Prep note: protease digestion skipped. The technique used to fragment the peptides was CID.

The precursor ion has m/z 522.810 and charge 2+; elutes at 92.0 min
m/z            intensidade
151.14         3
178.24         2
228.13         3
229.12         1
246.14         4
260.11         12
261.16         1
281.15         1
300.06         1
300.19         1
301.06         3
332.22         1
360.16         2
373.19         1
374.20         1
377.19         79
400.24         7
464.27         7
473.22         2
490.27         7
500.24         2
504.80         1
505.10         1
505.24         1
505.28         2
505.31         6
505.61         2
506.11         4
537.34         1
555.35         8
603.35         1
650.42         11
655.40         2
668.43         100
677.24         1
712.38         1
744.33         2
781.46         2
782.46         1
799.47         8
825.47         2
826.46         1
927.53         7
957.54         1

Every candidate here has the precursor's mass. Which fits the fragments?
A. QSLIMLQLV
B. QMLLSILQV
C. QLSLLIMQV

Best fit: C

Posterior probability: 99%
Peaks accounted for:
228.13 y2-H2O
229.12 y2-NH3
246.14 y2
260.11 internal-MQ
360.16 y3-NH3
373.19 internal-IMQ
377.19 y3
490.27 y4
537.34 b5-H2O
555.35 b5
603.35 y5
650.42 b6-H2O
668.43 b6
781.46 b7-H2O
782.46 b7-NH3
799.47 b7
927.53 b8